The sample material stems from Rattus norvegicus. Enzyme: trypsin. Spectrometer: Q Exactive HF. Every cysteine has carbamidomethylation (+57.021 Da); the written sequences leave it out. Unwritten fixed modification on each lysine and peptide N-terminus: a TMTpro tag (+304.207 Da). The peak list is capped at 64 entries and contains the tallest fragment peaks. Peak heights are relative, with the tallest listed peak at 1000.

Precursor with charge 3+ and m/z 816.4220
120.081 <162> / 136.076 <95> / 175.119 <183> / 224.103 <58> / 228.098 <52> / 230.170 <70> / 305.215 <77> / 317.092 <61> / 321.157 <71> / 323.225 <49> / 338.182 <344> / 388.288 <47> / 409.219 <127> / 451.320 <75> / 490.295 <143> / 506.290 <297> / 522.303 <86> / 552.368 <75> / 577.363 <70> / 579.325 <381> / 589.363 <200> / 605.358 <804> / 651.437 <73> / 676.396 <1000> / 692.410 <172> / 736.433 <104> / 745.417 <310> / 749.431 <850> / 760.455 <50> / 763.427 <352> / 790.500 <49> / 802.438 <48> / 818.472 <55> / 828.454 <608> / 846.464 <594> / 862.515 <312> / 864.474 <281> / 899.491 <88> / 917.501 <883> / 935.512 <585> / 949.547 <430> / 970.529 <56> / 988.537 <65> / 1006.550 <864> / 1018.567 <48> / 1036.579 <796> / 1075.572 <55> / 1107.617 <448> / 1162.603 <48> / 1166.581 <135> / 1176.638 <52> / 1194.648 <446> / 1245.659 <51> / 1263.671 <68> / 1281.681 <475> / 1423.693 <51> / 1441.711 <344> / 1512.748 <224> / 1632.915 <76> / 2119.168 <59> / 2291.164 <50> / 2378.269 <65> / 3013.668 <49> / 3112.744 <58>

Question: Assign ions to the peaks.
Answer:
136.076	imm(Y)
175.119	y1
305.215	tag ion
321.157	y2-NH3
338.182	y2
409.219	y3
506.290	b2
522.303	y4
577.363	a3
579.325	y5
605.358	b3
676.396	b4
692.410	y6
745.417	b5-H2O
749.431	y7
763.427	b5
846.464	b6-H2O
862.515	y8
864.474	b6
917.501	b7-H2O
935.512	b7
949.547	y9
988.537	b8-H2O
1006.550	b8
1018.567	y10-H2O
1036.579	y10
1107.617	y11
1166.581	b9
1176.638	y12-H2O
1194.648	y12
1263.671	y13-H2O
1281.681	y13
1423.693	y14-H2O
1441.711	y14
1512.748	y15

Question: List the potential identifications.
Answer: {"SNVASTAACSSASSLGLGLAYR": "99%"}

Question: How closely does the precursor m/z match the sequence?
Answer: Error in ppm: -0.2 (calculated m/z 816.4222).